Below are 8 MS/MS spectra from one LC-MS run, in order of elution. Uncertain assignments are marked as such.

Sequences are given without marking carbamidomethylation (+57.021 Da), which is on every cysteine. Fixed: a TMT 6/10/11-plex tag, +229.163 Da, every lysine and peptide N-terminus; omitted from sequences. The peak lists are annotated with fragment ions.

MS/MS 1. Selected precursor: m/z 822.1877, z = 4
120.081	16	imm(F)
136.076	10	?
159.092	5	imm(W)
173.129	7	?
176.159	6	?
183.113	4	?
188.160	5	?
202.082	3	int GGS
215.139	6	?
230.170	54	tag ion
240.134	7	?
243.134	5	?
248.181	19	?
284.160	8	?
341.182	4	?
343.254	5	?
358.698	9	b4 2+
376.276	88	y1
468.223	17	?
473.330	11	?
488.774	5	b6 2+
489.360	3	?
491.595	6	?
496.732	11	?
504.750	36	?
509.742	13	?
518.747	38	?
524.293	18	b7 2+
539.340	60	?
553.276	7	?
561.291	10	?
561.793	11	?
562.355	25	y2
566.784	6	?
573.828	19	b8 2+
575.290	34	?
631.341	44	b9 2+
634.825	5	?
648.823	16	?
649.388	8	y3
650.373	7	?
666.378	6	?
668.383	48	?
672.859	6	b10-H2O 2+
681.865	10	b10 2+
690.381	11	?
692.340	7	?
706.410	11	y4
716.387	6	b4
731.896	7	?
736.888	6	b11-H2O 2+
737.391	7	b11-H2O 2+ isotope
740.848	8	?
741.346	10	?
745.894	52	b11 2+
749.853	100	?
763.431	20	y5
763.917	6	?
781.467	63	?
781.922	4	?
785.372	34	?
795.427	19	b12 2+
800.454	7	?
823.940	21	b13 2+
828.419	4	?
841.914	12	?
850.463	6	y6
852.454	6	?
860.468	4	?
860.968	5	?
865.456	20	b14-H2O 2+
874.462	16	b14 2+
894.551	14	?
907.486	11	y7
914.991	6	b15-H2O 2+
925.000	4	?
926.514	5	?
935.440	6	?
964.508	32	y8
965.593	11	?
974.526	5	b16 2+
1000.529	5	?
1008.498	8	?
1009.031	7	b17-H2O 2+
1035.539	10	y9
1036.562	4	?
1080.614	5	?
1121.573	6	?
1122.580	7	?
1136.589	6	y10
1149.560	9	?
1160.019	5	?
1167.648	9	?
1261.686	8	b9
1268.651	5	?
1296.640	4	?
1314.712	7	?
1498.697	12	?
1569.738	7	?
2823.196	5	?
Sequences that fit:
1. SRQDLFAVDTQVGTVTSLTAGGSGGSWK via the M+2 peak (firm)
Molecular formula: C137[13C]8H233N37[15N]2O47
Monoisotopic mass: 3282.7250 Da
Matched intensity: 40%

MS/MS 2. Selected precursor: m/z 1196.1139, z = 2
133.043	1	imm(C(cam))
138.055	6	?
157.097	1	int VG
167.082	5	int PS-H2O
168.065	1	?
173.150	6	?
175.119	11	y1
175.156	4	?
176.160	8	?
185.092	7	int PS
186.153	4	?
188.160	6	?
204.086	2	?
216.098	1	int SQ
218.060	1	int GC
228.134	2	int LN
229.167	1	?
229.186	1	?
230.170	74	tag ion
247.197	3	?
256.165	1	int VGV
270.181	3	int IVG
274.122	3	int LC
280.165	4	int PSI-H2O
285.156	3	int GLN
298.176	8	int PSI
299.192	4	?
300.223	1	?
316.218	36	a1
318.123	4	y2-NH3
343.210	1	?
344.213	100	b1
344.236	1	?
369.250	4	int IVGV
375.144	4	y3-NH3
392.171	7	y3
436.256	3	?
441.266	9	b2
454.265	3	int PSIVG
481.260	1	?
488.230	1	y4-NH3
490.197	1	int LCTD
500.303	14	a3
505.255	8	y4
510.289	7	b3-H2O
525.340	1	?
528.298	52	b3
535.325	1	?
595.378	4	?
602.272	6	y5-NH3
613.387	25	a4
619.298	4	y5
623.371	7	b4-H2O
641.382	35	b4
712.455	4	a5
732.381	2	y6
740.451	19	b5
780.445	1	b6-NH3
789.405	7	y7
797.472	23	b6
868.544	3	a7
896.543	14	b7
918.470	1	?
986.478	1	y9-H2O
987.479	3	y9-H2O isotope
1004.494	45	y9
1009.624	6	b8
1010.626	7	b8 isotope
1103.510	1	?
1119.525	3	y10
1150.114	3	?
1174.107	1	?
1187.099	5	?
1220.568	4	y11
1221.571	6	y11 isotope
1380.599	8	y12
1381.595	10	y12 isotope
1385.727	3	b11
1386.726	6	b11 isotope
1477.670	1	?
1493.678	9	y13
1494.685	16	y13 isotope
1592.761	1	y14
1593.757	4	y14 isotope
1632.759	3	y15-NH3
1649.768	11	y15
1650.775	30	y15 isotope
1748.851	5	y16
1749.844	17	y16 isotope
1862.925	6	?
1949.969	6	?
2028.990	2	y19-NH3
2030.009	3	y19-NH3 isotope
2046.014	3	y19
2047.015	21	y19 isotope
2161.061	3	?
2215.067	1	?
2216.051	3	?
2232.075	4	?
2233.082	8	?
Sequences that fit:
1. NPSIVGVLCTDSQGLNLGCR via the M+2 peak (firm)
Molecular formula: C96[13C]4H170N29[15N]O33S2
Monoisotopic mass: 2388.2093 Da
Matched intensity: 88%

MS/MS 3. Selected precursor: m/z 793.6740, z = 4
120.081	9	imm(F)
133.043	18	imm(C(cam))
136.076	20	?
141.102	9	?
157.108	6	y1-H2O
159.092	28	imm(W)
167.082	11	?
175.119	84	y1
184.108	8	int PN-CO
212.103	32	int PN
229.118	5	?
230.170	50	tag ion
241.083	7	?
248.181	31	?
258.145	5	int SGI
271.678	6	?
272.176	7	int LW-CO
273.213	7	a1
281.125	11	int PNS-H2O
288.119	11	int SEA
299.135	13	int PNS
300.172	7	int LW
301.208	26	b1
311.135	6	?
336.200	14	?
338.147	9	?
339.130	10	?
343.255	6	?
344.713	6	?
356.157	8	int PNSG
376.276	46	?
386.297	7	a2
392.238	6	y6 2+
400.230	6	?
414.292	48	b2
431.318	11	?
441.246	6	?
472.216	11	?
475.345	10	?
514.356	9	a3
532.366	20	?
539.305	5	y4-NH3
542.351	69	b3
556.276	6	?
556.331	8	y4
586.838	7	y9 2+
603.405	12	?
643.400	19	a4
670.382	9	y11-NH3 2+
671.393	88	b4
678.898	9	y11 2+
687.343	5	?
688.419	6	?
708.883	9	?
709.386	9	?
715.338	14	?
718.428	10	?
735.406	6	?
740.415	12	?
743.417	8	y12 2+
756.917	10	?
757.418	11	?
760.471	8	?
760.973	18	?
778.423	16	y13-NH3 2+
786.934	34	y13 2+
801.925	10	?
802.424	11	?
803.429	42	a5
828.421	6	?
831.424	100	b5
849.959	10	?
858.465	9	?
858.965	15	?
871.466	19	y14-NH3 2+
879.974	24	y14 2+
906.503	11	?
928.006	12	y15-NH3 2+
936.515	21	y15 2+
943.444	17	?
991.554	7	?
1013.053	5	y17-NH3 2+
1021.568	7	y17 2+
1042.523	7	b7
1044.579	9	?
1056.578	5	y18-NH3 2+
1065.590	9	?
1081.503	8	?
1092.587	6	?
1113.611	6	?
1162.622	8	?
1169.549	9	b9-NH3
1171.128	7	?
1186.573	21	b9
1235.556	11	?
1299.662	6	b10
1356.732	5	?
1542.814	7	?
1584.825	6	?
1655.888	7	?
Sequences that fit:
1. ALQECPNSGILWSEAIFLEARPQRR via the M+1 peak (firm)
Molecular formula: C137[13C]4H225N40[15N]O40S
Monoisotopic mass: 3169.6658 Da
Matched intensity: 63%

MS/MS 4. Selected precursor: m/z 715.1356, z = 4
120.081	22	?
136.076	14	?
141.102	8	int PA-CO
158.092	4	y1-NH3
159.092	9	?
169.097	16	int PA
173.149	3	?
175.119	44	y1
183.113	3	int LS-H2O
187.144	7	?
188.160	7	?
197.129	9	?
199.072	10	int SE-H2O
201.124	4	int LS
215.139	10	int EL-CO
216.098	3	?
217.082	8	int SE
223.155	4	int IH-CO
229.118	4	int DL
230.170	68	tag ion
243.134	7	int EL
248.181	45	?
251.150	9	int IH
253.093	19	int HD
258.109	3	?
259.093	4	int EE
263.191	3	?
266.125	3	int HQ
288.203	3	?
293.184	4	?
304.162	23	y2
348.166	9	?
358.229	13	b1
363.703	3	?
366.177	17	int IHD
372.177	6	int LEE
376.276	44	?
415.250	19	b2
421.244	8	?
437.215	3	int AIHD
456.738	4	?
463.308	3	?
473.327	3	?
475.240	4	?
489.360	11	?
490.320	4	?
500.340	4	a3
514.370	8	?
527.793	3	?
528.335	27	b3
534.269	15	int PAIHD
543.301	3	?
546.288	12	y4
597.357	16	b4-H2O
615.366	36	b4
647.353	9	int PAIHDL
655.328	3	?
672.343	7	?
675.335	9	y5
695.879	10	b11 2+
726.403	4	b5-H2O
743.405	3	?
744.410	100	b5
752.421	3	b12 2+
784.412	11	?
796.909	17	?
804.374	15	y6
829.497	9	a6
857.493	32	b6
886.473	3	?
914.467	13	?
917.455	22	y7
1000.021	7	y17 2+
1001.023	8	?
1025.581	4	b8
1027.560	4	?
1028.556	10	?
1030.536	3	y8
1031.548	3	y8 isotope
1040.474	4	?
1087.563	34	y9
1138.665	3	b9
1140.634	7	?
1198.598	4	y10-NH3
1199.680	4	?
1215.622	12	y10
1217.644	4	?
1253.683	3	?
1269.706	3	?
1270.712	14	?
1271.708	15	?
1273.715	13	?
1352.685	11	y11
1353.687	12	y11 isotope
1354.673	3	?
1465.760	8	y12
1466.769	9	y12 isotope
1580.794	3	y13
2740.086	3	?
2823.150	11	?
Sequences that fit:
1. QGLSELPAIHDLHQGILEELEER via the M+2 peak (firm)
Molecular formula: C122[13C]4H204N33[15N]O41
Monoisotopic mass: 2854.5028 Da
Matched intensity: 65%

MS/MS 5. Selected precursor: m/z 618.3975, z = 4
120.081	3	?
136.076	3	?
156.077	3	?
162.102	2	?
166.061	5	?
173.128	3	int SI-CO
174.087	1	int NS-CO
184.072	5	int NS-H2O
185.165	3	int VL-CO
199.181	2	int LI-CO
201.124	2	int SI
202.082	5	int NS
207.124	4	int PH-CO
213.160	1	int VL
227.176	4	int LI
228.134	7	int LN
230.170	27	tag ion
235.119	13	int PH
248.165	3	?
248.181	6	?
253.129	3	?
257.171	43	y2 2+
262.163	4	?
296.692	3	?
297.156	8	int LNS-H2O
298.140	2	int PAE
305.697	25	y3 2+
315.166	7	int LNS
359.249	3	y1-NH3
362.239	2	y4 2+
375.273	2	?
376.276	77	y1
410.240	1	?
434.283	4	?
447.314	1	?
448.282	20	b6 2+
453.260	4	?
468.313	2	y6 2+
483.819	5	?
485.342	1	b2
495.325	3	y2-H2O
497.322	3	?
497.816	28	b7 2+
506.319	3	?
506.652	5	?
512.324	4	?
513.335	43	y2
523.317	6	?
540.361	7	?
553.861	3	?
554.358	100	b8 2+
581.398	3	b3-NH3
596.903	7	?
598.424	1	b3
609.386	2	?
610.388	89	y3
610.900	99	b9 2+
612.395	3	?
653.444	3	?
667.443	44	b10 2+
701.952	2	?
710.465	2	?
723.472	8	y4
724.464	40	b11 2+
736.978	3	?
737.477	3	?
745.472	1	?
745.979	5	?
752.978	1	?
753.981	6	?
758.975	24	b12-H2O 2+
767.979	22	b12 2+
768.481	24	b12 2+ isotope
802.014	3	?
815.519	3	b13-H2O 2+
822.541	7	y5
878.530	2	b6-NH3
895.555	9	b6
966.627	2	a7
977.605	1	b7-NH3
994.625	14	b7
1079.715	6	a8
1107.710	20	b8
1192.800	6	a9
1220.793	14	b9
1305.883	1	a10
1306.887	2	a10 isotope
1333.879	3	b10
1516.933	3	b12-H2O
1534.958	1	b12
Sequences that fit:
1. VRIPAEVLILNSIVLPHK via the M+1 peak (firm)
Molecular formula: C110[13C]8H203N27[15N]2O27
Monoisotopic mass: 2468.5612 Da
Matched intensity: 88%

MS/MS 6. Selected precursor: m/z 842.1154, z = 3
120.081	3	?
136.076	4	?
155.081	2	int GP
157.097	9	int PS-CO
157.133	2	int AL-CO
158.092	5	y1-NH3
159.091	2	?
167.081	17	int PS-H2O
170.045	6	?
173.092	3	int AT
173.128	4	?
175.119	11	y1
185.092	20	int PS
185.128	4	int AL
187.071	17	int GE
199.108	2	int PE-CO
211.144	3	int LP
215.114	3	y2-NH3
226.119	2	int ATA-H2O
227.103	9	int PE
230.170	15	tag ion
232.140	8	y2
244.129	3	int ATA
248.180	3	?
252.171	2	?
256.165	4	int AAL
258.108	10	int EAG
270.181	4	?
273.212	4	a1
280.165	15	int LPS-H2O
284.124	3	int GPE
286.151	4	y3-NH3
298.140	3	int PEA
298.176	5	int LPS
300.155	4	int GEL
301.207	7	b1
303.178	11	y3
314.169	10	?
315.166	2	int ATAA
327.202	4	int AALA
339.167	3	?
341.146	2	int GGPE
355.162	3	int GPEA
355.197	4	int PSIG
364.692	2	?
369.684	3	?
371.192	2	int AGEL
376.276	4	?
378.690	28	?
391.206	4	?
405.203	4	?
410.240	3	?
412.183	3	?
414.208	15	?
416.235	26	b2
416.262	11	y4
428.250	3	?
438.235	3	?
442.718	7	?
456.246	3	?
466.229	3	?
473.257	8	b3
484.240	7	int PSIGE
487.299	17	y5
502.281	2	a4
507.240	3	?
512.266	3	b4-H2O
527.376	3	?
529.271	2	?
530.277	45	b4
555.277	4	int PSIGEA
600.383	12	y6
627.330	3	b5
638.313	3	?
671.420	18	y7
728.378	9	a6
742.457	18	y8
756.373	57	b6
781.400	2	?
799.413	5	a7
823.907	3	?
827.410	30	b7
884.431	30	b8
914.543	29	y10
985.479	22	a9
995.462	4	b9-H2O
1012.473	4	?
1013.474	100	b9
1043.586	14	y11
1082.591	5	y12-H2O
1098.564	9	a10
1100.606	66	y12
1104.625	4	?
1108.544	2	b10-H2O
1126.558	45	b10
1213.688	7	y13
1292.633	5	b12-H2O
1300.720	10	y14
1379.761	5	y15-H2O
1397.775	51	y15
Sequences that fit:
1. ADGGPEAGELPSIGEATAALALAGR via the M+1 peak (firm)
Molecular formula: C105[13C]4H180N29[15N]O38
Monoisotopic mass: 2522.3179 Da
Matched intensity: 86%

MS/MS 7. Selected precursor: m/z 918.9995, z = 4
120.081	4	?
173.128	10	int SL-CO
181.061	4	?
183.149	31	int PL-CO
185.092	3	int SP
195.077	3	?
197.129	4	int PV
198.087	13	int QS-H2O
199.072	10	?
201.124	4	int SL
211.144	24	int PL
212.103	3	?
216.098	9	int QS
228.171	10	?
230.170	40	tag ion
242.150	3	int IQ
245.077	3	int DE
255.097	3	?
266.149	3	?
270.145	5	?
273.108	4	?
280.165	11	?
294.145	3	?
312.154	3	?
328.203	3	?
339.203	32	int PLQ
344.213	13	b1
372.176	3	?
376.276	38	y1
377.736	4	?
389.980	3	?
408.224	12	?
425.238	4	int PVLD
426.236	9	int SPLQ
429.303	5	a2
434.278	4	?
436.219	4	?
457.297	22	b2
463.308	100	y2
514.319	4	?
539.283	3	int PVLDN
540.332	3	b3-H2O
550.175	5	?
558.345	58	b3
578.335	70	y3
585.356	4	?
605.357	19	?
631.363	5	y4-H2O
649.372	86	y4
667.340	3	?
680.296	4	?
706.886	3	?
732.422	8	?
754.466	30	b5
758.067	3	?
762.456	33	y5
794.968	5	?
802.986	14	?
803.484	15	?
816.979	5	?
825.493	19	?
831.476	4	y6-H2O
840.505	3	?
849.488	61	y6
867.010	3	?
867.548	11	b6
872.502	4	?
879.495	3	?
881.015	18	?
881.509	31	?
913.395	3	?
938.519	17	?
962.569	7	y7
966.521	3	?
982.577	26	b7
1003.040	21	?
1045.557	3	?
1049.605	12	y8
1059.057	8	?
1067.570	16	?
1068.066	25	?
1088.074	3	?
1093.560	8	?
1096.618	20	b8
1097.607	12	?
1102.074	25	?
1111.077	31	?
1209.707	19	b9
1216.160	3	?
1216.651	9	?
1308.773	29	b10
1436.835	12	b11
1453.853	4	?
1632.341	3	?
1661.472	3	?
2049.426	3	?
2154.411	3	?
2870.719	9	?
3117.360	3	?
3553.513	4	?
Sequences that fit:
1. NLTPVLDNLVQM[Oxidation]IQDEESPLQSLSLADSK via the M+1 peak (fair)
2. NLTPVLDNLVQMIQDEESP[Oxidation]LQSLSLADSK via the M+1 peak (speculative)
These differ only in where the modification sits.

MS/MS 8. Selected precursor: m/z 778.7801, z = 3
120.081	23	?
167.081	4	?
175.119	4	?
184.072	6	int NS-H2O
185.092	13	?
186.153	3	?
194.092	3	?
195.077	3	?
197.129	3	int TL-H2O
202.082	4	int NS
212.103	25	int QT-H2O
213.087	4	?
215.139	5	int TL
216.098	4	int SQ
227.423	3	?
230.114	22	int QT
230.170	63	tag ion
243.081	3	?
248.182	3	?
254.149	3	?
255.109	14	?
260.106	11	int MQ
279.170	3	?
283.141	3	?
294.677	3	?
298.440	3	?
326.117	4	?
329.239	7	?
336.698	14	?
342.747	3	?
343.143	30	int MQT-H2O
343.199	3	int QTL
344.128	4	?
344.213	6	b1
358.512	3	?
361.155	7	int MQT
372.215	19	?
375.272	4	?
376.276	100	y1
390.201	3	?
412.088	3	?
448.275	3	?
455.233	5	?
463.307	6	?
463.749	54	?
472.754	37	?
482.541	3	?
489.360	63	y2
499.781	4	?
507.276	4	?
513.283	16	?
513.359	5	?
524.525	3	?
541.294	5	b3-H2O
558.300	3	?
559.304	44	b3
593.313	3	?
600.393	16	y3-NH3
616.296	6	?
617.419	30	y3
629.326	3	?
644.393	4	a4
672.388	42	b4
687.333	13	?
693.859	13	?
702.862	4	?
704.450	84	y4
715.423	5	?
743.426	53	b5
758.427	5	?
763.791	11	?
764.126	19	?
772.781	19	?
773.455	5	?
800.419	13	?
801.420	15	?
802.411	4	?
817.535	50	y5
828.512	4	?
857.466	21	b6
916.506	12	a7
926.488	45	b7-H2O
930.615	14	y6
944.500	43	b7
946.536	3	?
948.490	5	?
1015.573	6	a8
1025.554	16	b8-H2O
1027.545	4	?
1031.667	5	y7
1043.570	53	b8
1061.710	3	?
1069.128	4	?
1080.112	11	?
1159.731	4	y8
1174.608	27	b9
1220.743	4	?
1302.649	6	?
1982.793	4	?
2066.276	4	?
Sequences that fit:
1. NSQLANSVMQTLLSQLK via the M+1 peak (firm)
Molecular formula: C95[13C]8H179N25[15N]2O31S
Monoisotopic mass: 2332.3190 Da
Matched intensity: 65%

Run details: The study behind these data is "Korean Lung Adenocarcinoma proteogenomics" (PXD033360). The sample comes from Homo sapiens. The sample: material: lung tissue; clinical group: never-smoker lung adenocarcinoma without EGFR or ALK alteration; extract: tryptic peptides, high-pH reversed-phase fraction, global proteome; fraction: 6. The protease used was trypsin. Mass spectrometer: Q Exactive. Fragmentation method: HCD.